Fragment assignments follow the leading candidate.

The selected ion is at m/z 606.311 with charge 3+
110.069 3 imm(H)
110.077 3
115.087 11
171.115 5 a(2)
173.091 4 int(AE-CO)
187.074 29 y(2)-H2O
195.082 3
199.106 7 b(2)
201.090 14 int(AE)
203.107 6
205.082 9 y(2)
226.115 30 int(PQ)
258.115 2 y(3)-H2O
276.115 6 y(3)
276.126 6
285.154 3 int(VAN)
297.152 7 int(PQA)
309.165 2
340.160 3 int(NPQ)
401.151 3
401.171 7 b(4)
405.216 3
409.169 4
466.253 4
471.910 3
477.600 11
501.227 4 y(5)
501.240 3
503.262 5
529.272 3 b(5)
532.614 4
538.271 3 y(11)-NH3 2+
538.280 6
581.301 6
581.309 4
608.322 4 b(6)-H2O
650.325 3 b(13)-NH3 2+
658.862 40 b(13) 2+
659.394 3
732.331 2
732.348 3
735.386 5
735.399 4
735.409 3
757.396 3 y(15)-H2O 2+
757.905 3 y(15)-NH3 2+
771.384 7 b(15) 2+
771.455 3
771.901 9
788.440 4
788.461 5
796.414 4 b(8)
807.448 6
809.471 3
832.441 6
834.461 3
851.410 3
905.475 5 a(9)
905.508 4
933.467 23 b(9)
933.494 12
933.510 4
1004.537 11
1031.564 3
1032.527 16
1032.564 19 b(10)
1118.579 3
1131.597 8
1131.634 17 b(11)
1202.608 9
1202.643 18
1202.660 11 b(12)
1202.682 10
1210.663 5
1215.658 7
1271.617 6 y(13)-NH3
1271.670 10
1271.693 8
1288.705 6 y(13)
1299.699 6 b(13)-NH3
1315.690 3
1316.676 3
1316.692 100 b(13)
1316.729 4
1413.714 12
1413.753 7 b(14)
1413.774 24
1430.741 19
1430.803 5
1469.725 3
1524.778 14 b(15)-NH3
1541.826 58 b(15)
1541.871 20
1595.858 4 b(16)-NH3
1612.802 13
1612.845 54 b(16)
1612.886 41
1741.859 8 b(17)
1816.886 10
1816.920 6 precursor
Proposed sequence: TPSDKPVAHVVANPQAEG - firm, 99%
Modified residues: none; Chemical formula: C78H125N23O27; Calculated monoisotopic mass: 1815.9115 Da; Backbone bonds with an ion: 13 of 17; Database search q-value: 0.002; Protein match: Tumor necrosis factor (TNF, P01375); Location: 83-100; Organism: Homo sapiens

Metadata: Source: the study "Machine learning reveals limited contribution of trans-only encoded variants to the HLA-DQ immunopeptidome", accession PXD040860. Organism: Homo sapiens. Measurement was carried out with no protease digestion. These spectra were measured on TripleTOF 5600.